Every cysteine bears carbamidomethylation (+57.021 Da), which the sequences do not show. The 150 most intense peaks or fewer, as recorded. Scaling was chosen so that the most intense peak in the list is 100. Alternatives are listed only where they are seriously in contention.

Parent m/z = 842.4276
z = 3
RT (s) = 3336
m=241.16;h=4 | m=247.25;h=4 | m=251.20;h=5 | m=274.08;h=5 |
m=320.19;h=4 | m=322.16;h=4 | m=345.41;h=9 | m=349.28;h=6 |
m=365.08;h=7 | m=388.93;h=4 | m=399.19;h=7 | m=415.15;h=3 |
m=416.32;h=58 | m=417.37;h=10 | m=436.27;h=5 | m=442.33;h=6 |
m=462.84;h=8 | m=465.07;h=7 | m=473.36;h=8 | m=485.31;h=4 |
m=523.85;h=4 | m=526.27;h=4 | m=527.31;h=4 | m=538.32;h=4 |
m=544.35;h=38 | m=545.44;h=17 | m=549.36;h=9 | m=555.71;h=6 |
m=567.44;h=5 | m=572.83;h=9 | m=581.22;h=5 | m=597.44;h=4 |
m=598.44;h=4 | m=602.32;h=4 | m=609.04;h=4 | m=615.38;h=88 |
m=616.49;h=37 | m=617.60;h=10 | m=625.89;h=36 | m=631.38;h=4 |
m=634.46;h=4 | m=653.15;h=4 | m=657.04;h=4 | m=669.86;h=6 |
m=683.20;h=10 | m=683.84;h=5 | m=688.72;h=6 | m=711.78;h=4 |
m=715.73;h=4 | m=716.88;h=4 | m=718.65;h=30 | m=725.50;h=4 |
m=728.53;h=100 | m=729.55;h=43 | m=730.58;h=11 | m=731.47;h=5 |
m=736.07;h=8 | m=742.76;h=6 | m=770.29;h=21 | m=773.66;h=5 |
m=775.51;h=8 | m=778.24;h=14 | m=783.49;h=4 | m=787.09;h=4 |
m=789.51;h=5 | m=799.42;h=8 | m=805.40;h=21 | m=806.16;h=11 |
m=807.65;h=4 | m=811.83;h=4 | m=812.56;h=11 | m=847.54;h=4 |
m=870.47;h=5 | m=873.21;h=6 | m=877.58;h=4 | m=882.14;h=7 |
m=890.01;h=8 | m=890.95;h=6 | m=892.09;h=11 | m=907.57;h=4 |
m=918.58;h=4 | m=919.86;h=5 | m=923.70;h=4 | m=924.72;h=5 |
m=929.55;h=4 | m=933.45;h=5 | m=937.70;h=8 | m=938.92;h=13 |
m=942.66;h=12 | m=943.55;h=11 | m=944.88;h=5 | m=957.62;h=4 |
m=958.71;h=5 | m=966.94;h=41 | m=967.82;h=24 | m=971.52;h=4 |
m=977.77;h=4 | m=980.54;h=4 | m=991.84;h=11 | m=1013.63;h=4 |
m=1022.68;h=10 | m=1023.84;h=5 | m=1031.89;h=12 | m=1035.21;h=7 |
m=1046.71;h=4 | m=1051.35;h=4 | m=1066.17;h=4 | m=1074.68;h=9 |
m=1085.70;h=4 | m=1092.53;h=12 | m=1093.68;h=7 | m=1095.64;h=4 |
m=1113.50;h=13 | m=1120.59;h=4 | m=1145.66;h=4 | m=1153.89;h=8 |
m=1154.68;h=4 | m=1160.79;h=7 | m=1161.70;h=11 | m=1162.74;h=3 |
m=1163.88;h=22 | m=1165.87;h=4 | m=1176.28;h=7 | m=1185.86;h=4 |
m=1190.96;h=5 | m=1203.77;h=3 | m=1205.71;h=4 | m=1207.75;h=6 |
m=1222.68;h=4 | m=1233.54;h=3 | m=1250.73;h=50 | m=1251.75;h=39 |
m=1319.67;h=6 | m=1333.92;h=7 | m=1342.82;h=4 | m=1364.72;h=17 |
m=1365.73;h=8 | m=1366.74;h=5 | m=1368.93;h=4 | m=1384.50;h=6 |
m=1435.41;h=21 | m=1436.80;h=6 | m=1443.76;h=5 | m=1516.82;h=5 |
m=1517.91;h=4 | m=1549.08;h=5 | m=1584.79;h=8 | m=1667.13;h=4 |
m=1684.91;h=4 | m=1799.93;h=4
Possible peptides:
* ISTYEGPKTDCIW[Dioxidation]TILAKPGSR (fairly confident, 90%)
Mods: dioxidation on W13
Share of listed intensity explained: 37%
Bond coverage: 11 of 21
Precursor neutral mass: 2524.261 Da
Order not fixed by the main ion series: I1-E5, P7-D10, C11-I12, P19-S21
Peak annotations: 728.53 is y7+ | 615.38 is y6+ | 416.32 is y4+ | 729.55 is y7+ M+1 | 966.94 is y17++ | 544.35 is y5+ | 616.49 is y6+ M+1 | 625.89 is y16+++ | 545.44 is y5+ M+1 | 942.66 is y9+ | 1092.53 is b10+ | 991.84 is b17++ | 417.37 is y4+ M+1 | 683.20 is b12++ | 1160.79 is y10+ | 1093.68 is b10+ M+1 | 1176.28 is b21++ | 597.44 is y6-H2O+ | 527.31 is y5-NH3+ | 1684.91 is b14+

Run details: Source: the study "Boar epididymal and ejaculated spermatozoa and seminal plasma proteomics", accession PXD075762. The specimen is from Sus scrofa domesticus. Sample details: strain: Pietrain; material: ejaculated spermatozoa; health: mature fertile; fraction: gel band 18; extract: SDS extraction, SDS-PAGE in-gel tryptic digest. Peptides were produced with trypsin as the protease. Note that the data were acquired on LTQ Orbitrap Velos with CID fragmentation. MS2 resolution: low (0.5 m/z tolerance).